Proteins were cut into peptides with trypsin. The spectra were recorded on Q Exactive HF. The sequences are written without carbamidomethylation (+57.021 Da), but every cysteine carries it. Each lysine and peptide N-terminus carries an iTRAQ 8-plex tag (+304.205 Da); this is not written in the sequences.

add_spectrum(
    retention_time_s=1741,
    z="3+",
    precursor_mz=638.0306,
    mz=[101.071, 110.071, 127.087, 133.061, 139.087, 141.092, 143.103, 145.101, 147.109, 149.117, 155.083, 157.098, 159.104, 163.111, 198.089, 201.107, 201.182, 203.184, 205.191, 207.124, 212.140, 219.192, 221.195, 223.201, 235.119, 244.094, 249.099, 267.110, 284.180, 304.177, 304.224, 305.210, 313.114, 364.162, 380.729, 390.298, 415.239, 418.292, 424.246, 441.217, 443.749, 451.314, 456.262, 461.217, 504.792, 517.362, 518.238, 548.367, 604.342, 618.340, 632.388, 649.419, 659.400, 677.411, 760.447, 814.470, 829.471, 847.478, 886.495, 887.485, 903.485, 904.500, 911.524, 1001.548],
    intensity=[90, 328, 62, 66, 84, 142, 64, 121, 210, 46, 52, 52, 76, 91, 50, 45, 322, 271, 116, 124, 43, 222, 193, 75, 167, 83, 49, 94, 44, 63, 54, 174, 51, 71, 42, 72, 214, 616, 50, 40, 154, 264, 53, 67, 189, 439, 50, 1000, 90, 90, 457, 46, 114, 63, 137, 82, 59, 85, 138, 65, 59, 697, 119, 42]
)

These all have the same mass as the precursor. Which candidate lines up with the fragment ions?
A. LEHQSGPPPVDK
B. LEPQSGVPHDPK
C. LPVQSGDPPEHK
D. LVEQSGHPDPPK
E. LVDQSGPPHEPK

The peptide is LVDQSGPPHEPK (E). Match counts for b and y ions: 2 for A, 3 for B, 6 for C, 6 for D and 15 for E.

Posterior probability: 99%
Marked peaks:
mz,ion
101.071,immonium Q
110.071,immonium H
207.124,PH-28 internal
235.119,PH internal
244.094,DQ internal
305.210,whole tag
364.162,PHE internal
390.298,a1
418.292,b1
451.314,y1
456.262,y5^2+
504.792,y6^2+
517.362,b2
548.367,y2
618.340,b9^2+
632.388,b3
659.400,y3-18
677.411,y3
760.447,b4
814.470,y4
829.471,b5-18
847.478,b5
886.495,b6-18
887.485,b6-17
904.500,b6
911.524,y5
1001.548,b7